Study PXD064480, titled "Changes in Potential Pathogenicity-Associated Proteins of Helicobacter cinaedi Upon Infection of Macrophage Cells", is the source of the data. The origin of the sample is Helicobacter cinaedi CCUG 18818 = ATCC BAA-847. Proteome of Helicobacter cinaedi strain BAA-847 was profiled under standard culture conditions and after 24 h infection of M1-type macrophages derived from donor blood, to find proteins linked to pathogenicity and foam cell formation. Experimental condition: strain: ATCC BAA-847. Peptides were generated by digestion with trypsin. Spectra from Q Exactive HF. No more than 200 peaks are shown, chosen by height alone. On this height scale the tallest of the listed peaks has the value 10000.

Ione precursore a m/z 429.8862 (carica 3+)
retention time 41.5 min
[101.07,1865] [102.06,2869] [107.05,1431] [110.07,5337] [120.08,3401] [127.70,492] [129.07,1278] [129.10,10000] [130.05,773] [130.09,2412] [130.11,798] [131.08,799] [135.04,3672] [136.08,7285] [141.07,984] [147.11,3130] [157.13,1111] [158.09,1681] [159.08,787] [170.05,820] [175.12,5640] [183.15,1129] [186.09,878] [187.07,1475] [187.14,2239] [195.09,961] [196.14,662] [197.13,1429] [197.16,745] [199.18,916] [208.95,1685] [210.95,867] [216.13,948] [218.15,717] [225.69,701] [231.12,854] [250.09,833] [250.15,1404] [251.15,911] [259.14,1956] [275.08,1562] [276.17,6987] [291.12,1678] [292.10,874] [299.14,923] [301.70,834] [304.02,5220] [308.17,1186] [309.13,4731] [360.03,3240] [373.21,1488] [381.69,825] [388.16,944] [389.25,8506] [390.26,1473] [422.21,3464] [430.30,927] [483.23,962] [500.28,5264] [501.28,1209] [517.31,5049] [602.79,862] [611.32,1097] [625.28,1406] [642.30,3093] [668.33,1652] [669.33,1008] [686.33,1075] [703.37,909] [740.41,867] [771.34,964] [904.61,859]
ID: NGHLYGEQLTR (prob. 99%)
Formula: C55H86N18O18
Theoretical neutral mass: 1286.6367 Da
Backbone bonds with an ion: 8 of 10
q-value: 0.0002
Species: Helicobacter cinaedi
Neutral mass: 1286.637 Da
Stretches of unproven order: N1-H3
Fragment assignments:
101.07,imm(Q)
102.06,imm(E)
110.07,imm(H)
136.08,imm(Y)
158.09,y1-17
159.08,GE-28 internal
175.12,y1
187.07,GE internal
195.09,GH internal
250.15,y4-18^2
251.15,HL internal
259.14,y2-17
276.17,y2
291.12,b3-18
292.10,b3-17
309.13,b3
389.25,y3
390.26,y3 iso1
422.21,b4
500.28,y4-17
517.31,y4
625.28,b6-17
642.30,b6
703.37,y6
771.34,b7